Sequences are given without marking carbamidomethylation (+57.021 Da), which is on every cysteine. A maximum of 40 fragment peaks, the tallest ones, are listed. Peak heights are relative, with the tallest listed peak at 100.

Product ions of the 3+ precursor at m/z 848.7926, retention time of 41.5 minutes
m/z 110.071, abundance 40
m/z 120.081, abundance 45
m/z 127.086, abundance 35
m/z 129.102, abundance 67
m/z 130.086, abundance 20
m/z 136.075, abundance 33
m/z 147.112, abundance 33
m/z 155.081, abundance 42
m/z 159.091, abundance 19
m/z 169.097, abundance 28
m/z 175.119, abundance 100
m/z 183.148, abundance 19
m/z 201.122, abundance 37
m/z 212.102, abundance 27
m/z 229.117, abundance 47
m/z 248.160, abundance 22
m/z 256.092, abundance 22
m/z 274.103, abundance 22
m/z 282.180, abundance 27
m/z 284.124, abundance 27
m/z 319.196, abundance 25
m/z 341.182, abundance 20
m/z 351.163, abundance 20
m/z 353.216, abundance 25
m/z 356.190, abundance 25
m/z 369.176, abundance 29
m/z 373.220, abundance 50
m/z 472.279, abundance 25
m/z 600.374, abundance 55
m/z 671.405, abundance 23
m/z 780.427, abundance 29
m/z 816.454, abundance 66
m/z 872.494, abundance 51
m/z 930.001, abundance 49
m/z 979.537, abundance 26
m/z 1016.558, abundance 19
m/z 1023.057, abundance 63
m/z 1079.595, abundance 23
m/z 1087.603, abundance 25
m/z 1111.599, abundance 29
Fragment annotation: y(1) +R (175.119) | y(3) +PT (373.220) | y(4) +V (472.279) | y(10) (1016.558) | y(11) +A (1087.603) | y(15)^2 (780.427) | y(17)^2 +LA (872.494) | y(18)^2 +D (930.001) | y(19)^2 +V (979.537) | y(20)^2 +S (1023.057) | y(21)^2 +L (1079.595) | b(2) +LD (229.117) | y(3)-NH3 (356.190) | b(4)-H2O (369.176) | a(2) (201.122) | int. DGT-H2O (256.092) | int. DGT (274.103)
Proposed peptide: LDGTLSVDLASTQRAGSSTVLVPTR, probability 99%
Modifications: none
Formula: C107H186N32O39
Mass error: +0.2 ppm
Share of listed intensity explained: 46%
Order not fixed by the main ion series: L1-D2, G3-T4, L9-A10, S11-R14, G16-L21, P23-T24

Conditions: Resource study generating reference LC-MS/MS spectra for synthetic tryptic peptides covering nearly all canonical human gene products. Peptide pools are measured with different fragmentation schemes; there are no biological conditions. Conditions of this sample: run type: standard. The data were collected using HCD fragmentation. Origin: chemical peptide synthesis.